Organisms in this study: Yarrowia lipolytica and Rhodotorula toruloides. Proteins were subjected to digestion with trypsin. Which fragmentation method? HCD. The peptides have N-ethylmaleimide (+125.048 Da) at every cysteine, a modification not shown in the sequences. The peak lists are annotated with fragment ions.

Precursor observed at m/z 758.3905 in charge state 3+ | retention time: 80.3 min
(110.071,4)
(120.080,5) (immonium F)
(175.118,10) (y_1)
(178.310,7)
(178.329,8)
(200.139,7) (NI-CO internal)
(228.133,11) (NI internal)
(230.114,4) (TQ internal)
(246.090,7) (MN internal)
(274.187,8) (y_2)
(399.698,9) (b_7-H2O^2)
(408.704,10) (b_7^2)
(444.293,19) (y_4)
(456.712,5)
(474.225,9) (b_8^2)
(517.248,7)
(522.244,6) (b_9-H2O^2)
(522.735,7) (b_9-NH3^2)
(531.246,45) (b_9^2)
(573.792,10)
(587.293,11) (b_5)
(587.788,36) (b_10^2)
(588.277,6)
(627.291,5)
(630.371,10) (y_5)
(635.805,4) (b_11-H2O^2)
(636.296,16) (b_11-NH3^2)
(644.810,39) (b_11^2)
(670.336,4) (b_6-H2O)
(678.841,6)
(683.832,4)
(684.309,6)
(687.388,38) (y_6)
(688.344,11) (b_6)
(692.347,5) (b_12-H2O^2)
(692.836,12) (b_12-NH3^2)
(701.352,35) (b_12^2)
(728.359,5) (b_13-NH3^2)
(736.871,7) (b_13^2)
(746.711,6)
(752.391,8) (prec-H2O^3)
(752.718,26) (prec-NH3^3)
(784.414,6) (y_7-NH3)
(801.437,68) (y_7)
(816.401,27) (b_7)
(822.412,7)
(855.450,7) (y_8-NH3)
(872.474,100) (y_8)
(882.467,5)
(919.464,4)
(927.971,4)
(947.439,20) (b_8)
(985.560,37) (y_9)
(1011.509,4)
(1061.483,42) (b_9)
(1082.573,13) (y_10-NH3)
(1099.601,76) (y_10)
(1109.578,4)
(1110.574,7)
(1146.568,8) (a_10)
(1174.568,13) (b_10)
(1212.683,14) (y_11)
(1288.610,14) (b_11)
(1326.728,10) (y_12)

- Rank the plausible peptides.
  PRDFATQMNINLANGWGIVR, confident, 99%

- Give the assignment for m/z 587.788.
  m/z 587.788 is labelled b_10^2, which refers to the first 10 residues (PRDFATQMNI), charge 2+.

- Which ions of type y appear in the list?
  y1, y2, y4, y5, y6, y7, y8, y9, y10, y11 and y12.

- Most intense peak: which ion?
  Peak m/z 872.474 -> y_8: the last 8 residues (ANGWGIVR), charge 1+.